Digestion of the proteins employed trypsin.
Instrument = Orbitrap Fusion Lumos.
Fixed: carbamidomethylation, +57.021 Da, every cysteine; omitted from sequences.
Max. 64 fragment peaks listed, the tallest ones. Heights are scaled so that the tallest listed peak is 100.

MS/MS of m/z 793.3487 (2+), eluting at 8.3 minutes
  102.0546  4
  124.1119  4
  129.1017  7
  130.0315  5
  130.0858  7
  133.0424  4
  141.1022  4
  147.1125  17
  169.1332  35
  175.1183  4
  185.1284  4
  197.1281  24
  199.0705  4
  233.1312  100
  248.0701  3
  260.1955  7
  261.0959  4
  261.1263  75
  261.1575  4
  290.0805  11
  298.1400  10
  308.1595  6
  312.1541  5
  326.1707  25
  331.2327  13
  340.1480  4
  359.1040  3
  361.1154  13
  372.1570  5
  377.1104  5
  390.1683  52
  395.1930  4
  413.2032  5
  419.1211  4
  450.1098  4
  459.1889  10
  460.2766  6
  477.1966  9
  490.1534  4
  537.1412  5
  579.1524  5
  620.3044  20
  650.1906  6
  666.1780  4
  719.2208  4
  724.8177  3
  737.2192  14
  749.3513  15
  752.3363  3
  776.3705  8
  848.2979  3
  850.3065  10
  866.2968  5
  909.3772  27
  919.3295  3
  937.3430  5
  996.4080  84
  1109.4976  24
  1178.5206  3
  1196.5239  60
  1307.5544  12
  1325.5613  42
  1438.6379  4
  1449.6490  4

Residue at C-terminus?
Residue: lysine (K).

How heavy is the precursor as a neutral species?
1584.683 Da, which is the difference m/z − 1.00728 multiplied by 2.

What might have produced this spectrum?
M[Oxidation]LESLSCECEAIK [very high, 99%]

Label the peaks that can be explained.
233.1312 [a2] | 996.4080 [y8] | 261.1263 [b2] | 1196.5239 [y10] | 390.1683 [b3] | 1325.5613 [y11] | 909.3772 [y7] | 326.1707 [b3-64] | 1109.4976 [y9] | 197.1281 [b2-64] | 620.3044 [y5] | 147.1125 [y1] | 749.3513 [y6] | 331.2327 [y3] | 361.1154 [int. CEA] | 1307.5544 [y11-18] | 290.0805 [int. CE] | 459.1889 [b4-18] | 477.1966 [b4] | 129.1017 [y1-18] | 130.0858 [y1-17] | 260.1955 [y2] | 460.2766 [y4] | 537.1412 [int. SCEC] | 579.1524 [int. CECE] | 377.1104 [int. SCE] | 413.2032 [b4-64] | 372.1570 [b3-18] | 133.0424 [C(cam) immonium] | 185.1284 [int. AI] | 102.0546 [E immonium] | 450.1098 [int. CEC] | 419.1211 [int. ECE] | 1438.6379 [y12] | 1178.5206 [y10-18] | 248.0701 [int. SC]